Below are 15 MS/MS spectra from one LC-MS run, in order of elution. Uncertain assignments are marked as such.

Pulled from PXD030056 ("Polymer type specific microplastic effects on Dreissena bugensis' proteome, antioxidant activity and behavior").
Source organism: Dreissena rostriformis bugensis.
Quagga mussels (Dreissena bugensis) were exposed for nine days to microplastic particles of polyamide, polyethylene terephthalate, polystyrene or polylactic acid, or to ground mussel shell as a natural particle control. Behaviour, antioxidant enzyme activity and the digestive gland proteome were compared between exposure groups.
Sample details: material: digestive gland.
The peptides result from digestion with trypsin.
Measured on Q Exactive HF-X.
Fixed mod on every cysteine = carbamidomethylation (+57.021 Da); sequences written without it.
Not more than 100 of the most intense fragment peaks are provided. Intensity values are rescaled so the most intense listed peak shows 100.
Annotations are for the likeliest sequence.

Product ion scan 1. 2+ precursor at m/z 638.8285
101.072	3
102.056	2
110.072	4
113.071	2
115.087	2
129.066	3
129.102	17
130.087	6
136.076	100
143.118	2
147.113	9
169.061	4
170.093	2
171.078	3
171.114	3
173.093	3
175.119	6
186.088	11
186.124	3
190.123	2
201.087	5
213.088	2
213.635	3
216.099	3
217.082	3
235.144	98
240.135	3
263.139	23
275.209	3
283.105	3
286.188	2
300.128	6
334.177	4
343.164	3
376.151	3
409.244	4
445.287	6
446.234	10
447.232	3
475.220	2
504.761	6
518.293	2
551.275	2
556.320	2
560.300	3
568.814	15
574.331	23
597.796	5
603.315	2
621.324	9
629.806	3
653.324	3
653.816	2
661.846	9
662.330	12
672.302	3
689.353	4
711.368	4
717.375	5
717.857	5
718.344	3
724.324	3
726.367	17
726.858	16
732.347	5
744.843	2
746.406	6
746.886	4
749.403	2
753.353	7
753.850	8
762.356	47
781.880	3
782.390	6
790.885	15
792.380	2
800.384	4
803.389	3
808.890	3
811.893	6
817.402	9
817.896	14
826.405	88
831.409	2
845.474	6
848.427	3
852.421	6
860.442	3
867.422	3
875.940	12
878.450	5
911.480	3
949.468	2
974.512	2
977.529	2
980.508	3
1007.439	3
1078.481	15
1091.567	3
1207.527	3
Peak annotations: {"147.113": "y1 +K", "409.244": "y3 +YV", "878.450": "y7", "977.529": "y8 +V", "1091.567": "y9 +N", "186.088": "b2 +GQ", "300.128": "b3 +N", "129.102": "y1-H2O", "130.087": "y1-NH3", "746.406": "y6-NH3", "860.442": "y7-H2O", "169.061": "b2-NH3", "283.105": "b3-NH3", "101.072": "imm. Q", "102.056": "imm. E", "136.076": "imm. Y"}
Match: GQNVDKPEYVK
Match probability: 55%
Next best: none of these (confidence 45%)

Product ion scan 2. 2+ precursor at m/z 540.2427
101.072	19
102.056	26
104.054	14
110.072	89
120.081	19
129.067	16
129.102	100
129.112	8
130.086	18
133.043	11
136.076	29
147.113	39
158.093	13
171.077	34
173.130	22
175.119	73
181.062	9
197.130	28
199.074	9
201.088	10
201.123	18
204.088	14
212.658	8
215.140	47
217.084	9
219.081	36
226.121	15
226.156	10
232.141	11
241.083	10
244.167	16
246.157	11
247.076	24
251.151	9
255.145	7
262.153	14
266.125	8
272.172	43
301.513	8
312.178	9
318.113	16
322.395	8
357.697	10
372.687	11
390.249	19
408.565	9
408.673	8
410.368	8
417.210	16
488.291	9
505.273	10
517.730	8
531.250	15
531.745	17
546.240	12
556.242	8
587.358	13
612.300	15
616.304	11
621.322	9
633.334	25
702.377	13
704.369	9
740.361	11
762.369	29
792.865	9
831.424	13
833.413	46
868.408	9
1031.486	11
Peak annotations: none
Match: no reliable match

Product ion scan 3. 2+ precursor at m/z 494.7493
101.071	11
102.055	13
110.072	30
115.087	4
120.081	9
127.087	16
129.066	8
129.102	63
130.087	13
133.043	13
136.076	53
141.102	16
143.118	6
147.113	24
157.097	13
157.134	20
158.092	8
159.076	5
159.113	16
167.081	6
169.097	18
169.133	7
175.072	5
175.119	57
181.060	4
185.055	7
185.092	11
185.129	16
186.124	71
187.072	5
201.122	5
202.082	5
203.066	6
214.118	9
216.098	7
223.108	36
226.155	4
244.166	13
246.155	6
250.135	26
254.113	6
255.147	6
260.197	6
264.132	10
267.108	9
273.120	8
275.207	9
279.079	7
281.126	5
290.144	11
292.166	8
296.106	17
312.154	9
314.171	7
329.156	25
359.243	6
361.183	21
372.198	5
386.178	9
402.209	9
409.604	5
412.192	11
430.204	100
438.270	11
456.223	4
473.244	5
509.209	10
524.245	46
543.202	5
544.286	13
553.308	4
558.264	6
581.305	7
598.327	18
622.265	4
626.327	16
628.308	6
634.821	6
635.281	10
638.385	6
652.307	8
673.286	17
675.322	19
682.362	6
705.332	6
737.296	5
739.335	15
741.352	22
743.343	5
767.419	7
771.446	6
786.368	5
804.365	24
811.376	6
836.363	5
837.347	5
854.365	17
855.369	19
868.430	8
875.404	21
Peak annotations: {"175.119": "y1 +R", "473.244": "y4 +NSP", "544.286": "y5 +A", "675.322": "y6 +M", "804.365": "y7 +E", "875.404": "y8 +A", "185.129": "b2 +IA", "314.171": "b3 +E", "158.092": "y1-NH3", "255.147": "y2-NH3", "456.223": "y4-NH3", "264.132": "y5-NH3++", "329.156": "y6-H2O++", "157.134": "a2", "102.055": "imm. E"}
Match: IAEMANSPR
Match probability: 95%
Next best: -
Mods: none

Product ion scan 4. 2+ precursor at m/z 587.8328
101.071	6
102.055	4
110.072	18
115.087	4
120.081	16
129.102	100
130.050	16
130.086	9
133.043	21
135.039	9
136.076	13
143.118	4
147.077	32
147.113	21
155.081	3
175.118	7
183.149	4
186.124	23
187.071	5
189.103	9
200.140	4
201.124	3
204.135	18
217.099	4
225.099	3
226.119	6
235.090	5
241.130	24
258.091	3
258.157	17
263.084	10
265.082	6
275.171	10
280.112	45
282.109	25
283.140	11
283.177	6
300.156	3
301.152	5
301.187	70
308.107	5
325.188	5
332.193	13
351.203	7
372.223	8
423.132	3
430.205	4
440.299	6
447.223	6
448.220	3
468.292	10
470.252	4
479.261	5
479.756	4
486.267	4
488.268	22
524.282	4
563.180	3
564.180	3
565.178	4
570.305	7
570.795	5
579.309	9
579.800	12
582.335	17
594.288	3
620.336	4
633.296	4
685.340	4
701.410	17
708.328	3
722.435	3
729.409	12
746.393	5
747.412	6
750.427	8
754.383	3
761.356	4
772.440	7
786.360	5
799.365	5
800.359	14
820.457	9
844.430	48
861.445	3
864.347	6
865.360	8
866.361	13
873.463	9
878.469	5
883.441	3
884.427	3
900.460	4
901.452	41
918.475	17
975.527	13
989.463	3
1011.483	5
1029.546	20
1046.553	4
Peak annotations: {"147.113": "y1 +K", "351.203": "y3 +GF", "878.469": "y8", "975.527": "y9 +P", "488.268": "y9++", "200.140": "b2 +KA", "129.102": "y1-H2O", "130.086": "y1-NH3", "861.445": "y8-NH3", "479.261": "y9-H2O++", "479.756": "y9-NH3++", "1029.546": "y10-NH3", "101.071": "imm. Q", "120.081": "imm. F"}
Match: KAPQNTAIGFK
Match probability: 80%
Next best: none of these (confidence 20%)
Likely co-fragmented peptide: LADIQENSQR [z=2] - y1 175.118, b3 300.156, y5 633.296, y6 761.356, y8 989.463

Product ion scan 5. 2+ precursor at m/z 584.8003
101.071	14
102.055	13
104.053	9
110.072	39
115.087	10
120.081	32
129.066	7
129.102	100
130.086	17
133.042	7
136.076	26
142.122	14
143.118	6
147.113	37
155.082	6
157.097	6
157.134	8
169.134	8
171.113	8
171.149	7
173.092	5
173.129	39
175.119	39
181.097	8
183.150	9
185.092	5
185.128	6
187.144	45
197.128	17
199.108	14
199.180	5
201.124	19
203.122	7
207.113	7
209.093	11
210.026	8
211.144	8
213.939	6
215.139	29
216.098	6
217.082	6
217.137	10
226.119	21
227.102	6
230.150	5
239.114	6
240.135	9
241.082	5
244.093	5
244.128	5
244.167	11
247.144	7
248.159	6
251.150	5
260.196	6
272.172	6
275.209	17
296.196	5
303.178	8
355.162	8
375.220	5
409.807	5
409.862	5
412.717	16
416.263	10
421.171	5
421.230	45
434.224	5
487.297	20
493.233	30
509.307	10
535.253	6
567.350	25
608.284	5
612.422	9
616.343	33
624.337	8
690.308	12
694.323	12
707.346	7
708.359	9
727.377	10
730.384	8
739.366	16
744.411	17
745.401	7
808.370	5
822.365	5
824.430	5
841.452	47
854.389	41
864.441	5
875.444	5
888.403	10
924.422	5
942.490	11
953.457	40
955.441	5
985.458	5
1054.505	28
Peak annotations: {"175.119": "y1 +R", "303.178": "y2 +Q", "416.263": "y3 +I", "487.297": "y4 +A", "616.343": "y5 +E", "841.452": "y7 +PQ", "421.230": "y7++", "227.102": "b2 +EP", "727.377": "y6-NH3", "824.430": "y7-NH3", "412.717": "y7-NH3++", "209.093": "b2-H2O", "535.253": "b5-H2O", "102.055": "a1", "199.108": "a2", "355.162": "internal-PQE", "101.071": "imm. Q"}
Match: EPTPQEAIQR
Match probability: 99%
Next best: -
Mods: none

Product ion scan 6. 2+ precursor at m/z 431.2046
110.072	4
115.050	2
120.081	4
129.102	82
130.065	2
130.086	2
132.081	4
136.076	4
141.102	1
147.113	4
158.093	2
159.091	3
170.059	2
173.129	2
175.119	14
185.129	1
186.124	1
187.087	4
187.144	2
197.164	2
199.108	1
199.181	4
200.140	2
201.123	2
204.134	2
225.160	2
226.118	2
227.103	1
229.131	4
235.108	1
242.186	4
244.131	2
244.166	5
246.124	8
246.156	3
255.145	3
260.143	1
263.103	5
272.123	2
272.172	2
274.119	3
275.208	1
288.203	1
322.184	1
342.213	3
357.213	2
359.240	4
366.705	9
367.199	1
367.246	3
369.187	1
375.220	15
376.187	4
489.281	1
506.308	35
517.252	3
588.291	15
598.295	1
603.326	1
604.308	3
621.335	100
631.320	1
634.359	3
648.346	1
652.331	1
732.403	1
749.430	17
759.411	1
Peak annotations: {"175.119": "y1 +R", "272.172": "y2 +P", "517.252": "y4 +MN", "588.291": "y5 +A", "274.119": "b2 +SW", "158.093": "y1-NH3", "255.145": "y2-NH3", "369.187": "y3-NH3", "246.124": "a2", "159.091": "imm. W"}
Match: SWAMNPR
Match probability: 55%
Next best: none of these (confidence 45%)

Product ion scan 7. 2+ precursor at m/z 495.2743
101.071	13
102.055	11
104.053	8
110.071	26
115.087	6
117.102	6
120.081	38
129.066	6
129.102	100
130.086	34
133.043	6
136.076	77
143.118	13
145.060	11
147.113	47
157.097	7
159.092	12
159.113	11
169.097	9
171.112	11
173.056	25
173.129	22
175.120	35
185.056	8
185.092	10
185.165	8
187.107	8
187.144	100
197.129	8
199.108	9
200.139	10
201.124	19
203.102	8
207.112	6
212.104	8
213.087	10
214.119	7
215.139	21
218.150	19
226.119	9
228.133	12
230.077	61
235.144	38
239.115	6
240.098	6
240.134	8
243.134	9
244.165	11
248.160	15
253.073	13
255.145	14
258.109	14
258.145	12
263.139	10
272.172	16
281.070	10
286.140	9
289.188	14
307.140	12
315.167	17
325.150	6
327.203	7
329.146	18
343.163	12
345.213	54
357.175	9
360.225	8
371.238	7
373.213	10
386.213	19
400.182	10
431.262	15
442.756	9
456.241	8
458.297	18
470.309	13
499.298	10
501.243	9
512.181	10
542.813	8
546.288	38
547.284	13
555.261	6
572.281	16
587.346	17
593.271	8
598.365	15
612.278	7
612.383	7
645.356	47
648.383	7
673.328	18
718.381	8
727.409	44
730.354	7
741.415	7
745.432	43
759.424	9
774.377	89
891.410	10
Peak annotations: {"175.120": "y1 +R", "272.172": "y2 +P", "386.213": "y3 +N", "499.298": "y4 +L", "612.383": "y5 +I", "727.409": "y6 +D", "263.139": "b2 +YV", "718.381": "b6", "255.145": "y2-NH3", "235.144": "a2", "136.076": "imm. Y"}
Match: YVDILNPR
Match probability: 85%
Next best: none of these (confidence 15%)
Mods: none

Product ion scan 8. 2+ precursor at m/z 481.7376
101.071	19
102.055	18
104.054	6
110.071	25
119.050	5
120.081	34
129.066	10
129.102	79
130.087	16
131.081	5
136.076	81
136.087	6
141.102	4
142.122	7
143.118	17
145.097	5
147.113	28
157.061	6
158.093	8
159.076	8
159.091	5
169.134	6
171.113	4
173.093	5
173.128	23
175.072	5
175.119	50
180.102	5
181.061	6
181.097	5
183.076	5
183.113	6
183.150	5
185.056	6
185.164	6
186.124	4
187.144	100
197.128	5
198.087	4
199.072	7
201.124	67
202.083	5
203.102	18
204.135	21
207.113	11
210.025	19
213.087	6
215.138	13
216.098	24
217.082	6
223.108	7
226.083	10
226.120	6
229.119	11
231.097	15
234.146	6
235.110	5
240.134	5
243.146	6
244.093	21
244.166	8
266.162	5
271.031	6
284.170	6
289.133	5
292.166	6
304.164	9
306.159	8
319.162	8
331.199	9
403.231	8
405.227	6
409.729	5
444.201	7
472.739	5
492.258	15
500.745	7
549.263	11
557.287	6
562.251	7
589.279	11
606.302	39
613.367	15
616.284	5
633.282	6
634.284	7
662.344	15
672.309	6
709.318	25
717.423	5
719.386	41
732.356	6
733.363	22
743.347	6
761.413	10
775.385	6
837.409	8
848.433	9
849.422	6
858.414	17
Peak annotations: {"175.119": "y1 +R", "306.159": "y2 +M", "405.227": "y3 +V", "606.302": "y6 +SGG", "719.386": "y7 +L", "848.433": "y8 +E", "244.093": "b2 +NE", "158.093": "y1-NH3", "289.133": "y2-NH3", "589.279": "y6-NH3", "226.083": "b2-H2O", "216.098": "a2", "472.739": "prec-H2O++", "102.055": "imm. E", "104.054": "imm. M"}
Match: NELSGGVMR
Match probability: 95%
Next best: -
Mods: none

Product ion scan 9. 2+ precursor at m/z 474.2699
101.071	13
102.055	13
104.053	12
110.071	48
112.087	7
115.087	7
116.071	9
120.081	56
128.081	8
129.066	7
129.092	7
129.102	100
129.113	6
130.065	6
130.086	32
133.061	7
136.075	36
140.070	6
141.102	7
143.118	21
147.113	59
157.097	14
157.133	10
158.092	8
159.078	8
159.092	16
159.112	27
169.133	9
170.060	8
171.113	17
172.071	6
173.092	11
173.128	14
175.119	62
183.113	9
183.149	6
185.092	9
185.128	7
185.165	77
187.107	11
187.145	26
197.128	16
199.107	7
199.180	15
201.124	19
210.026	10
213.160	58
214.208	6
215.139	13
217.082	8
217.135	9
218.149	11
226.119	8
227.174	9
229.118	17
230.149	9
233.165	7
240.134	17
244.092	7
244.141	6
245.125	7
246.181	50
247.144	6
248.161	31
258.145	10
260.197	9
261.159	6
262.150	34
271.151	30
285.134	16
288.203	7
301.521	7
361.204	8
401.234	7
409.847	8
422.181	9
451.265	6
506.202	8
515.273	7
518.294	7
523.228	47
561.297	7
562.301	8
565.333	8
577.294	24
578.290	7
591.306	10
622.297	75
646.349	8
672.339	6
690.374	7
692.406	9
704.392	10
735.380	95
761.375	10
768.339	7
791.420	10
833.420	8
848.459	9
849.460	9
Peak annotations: {"175.119": "y1 +R", "262.150": "y2 +S", "422.181": "y3 +C", "523.228": "y4 +T", "622.297": "y5 +V", "735.380": "y6 +I", "848.459": "y7 +L", "213.160": "b2 +VL", "158.092": "y1-NH3", "244.141": "y2-H2O", "245.125": "y2-NH3", "506.202": "y4-NH3", "185.165": "a2", "112.087": "imm. R-NH3", "129.113": "imm. R", "849.460": "y7 M+1"}
Match: VLIVTCSR
Match probability: 99%
Next best: -
Mods: only the fixed ones

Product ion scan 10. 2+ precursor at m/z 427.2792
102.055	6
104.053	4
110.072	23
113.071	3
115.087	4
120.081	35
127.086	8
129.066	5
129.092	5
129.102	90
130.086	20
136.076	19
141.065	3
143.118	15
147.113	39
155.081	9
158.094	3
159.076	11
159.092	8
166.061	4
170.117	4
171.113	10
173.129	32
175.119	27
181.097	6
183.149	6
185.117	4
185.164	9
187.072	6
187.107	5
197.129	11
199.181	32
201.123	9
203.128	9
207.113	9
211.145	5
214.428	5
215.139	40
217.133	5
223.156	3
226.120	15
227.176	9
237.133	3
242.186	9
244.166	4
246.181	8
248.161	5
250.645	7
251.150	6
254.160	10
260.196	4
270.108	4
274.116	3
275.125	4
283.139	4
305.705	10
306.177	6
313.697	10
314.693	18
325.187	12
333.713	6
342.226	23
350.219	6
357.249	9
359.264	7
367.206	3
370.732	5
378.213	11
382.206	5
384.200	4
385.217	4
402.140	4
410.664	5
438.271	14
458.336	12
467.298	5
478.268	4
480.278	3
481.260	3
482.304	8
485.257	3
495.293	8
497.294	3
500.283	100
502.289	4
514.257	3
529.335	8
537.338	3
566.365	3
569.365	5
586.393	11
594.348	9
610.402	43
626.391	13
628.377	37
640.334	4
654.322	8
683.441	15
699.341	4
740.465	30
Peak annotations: {"147.113": "y1 +K", "246.181": "y2 +V", "359.264": "y3 +L", "458.336": "y4 +V", "586.393": "y5 +Q", "683.441": "y6 +P", "342.226": "y6++", "740.465": "y7 +G", "370.732": "y7++", "171.113": "b2 +LG", "495.293": "b5 +PQV", "129.102": "y1-H2O", "130.086": "y1-NH3", "569.365": "y5-NH3", "333.713": "y6-NH3++", "378.213": "b4-H2O", "478.268": "b5-NH3", "143.118": "a2", "467.298": "a5"}
Match: LGPQVLVK
Match probability: 98%
Next best: -
Mods: none

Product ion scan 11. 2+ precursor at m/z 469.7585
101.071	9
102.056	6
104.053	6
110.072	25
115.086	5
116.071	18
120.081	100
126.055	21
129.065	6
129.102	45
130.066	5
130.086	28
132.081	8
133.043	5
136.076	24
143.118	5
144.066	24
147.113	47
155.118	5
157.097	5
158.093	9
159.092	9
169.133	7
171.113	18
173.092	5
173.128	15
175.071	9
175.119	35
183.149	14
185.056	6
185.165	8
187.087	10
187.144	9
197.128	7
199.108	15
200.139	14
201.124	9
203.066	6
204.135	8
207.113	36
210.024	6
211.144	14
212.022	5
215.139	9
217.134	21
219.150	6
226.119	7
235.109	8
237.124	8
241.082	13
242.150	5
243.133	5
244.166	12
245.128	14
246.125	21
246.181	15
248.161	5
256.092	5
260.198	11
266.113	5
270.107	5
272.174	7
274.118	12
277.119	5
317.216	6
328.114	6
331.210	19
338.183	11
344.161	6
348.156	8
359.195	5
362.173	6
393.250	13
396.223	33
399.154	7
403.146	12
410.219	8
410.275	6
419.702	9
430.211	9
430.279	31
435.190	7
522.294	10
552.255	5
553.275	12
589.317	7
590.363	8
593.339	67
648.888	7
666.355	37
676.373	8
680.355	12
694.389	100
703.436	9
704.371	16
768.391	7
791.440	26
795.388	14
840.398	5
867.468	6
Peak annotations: {"175.119": "y1 +R", "331.210": "y3 +GV", "430.279": "y4 +V", "593.339": "y5 +Y", "694.389": "y6 +T", "791.440": "y7 +P", "396.223": "y7++", "245.128": "b2 +FP", "158.093": "y1-NH3", "676.373": "y6-H2O", "217.134": "a2", "344.161": "internal-PTY-H2O", "362.173": "internal-PTY", "120.081": "imm. F", "136.076": "imm. Y"}
Match: FPTYVGVR
Match probability: 95%
Next best: -
Mods: none

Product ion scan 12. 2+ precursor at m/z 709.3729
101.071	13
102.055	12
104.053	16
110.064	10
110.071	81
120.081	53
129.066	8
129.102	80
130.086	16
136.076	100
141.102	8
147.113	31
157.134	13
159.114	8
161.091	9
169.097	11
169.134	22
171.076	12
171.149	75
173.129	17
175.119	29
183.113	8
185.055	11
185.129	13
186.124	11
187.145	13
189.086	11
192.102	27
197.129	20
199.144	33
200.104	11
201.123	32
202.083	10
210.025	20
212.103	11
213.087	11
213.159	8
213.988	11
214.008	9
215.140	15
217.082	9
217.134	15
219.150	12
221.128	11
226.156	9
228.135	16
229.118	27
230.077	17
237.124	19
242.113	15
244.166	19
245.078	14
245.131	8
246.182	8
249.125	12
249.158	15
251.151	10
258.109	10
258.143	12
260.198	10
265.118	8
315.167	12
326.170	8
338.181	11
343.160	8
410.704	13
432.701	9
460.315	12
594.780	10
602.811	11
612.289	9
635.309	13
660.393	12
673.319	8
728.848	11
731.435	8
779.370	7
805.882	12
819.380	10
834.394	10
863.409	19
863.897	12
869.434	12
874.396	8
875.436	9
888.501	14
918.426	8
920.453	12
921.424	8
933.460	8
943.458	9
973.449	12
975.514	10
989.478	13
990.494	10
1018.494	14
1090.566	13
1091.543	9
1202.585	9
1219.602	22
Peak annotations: {"147.113": "y1 +K", "246.182": "y2 +V", "460.315": "y4 +TL", "660.393": "y6 +AE", "888.501": "y8 +DI", "1090.566": "y10 +DS", "1219.602": "y11 +E", "199.144": "b2 +VV", "129.102": "y1-H2O", "130.086": "y1-NH3", "1202.585": "y11-NH3", "171.149": "a2", "102.055": "imm. E"}
Match: VVEDSDIAETLVK
Match probability: 95%
Next best: -
Mods: none

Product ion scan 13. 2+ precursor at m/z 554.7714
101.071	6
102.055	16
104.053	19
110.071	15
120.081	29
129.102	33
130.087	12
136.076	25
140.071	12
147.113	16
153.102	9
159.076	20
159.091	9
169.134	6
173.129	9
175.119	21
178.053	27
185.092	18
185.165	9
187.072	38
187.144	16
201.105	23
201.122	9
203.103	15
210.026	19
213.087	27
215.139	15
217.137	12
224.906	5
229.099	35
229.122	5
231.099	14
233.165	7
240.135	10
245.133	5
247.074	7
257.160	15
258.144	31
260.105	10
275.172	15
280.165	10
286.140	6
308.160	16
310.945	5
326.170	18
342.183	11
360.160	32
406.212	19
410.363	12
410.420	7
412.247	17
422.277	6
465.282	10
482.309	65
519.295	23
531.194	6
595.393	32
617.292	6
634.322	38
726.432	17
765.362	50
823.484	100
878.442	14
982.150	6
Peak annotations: {"147.113": "y1 +K", "406.212": "y3 +CV", "519.295": "y4 +I", "634.322": "y5 +D", "765.362": "y6 +M", "878.442": "y7 +I", "231.099": "b2 +TE", "129.102": "y1-H2O", "130.087": "y1-NH3", "617.292": "y5-NH3", "213.087": "b2-H2O", "326.170": "b3-H2O", "203.103": "a2", "360.160": "internal-IMD", "102.055": "imm. E", "104.053": "imm. M"}
Match: TEIMDICVK
Match probability: 98%
Next best: -
Mods: only the fixed ones

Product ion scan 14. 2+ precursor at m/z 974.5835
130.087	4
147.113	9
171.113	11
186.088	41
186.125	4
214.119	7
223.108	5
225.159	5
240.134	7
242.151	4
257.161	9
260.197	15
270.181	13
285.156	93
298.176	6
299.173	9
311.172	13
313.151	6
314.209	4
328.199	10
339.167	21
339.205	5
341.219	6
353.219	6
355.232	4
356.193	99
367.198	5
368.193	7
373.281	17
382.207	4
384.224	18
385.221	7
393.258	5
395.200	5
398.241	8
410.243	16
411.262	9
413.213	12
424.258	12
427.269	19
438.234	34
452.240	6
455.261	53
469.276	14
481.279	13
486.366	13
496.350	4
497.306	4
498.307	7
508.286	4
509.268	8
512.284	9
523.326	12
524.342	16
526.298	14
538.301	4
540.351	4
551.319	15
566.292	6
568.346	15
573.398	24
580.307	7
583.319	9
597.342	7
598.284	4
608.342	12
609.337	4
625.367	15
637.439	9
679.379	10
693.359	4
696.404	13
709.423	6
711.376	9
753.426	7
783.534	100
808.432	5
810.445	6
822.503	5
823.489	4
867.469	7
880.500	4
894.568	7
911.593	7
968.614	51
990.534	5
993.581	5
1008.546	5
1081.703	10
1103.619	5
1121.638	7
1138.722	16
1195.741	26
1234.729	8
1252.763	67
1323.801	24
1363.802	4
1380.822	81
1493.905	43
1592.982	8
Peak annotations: none
Match: not identified

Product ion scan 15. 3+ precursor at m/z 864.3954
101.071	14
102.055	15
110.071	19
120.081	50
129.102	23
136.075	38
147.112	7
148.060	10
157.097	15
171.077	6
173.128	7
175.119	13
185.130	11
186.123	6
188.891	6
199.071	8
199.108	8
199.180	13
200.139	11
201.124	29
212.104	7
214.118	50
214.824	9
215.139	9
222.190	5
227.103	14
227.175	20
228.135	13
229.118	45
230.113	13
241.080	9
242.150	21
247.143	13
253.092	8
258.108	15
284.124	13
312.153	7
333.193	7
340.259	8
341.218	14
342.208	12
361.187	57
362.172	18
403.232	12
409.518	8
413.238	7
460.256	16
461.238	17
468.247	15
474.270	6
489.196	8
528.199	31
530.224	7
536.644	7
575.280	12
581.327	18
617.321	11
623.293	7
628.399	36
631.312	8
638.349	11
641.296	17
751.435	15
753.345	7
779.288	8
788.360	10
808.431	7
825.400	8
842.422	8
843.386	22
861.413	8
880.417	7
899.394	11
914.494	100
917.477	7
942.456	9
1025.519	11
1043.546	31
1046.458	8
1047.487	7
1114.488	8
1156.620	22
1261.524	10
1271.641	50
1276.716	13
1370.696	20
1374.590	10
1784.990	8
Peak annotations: {"148.060": "y1 +E", "528.199": "y4 +HDQ", "641.296": "y5 +L", "788.360": "y6 +F", "1261.524": "y10", "1046.458": "y17++", "229.118": "b2 +VE", "342.208": "b3 +L", "413.238": "b4 +A", "631.312": "b6 +SM", "861.413": "b8 +ET", "258.108": "y2-H2O", "899.394": "y7-NH3", "843.386": "b8-H2O", "942.456": "b9-H2O", "201.124": "a2", "341.218": "internal-VLQ", "101.071": "imm. Q", "102.055": "imm. E", "110.071": "imm. H", "120.081": "imm. F"}
Match: VELASMETVLQESEEQFLHDQE
Match probability: 99%
Next best: -
Mods: none